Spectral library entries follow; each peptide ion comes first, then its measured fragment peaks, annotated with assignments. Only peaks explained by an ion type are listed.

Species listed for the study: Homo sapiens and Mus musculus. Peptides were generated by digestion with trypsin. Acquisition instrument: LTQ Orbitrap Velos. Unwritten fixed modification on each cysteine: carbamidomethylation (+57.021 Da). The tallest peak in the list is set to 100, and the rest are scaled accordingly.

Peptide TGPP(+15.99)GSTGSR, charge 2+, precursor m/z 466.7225
(127.087 33) internal GP-28;
(131.082 9) a2;
(141.066 1) b2-18;
(155.081 21) internal GP;
(159.076 10) b2;
(171.076 4) internal P(+15.99)G;
(175.119 6) y1;
(211.108 4) internal PP(+15.99);
(238.119 2) b3-18;
(256.129 4) b3;
(258.108 1) internal P(+15.99)GS;
(268.129 2) internal GPP(+15.99);
(319.172 2) y3;
(339.164 13) y7(2+);
(387.690 37) y8(2+);
(416.200 2) y9(2+);
(420.219 3) y4;
(507.252 4) y5;
(564.273 15) y6;
(659.309 2) y7-18;
(677.320 100) y7;
(774.372 9) y8;
(831.395 3) y9
Confidence: 90%

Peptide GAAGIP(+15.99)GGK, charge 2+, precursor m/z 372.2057
(101.071 64) a2;
(115.087 15) internal AA-28;
(129.066 52) b2;
(129.102 10) y1-18;
(130.086 3) y1-17;
(143.081 5) internal AA;
(147.113 4) y1;
(171.076 3) internal P(+15.99)G;
(186.124 6) y2-18;
(200.103 4) b3;
(204.134 12) y2;
(228.098 4) internal P(+15.99)GG;
(229.129 4) a4;
(242.150 2) internal AGI;
(257.124 6) b4;
(261.155 7) y3;
(356.192 8) y4-18;
(374.203 100) y4;
(487.287 5) y5;
(544.308 12) y6;
(615.345 16) y7
Confidence: 90%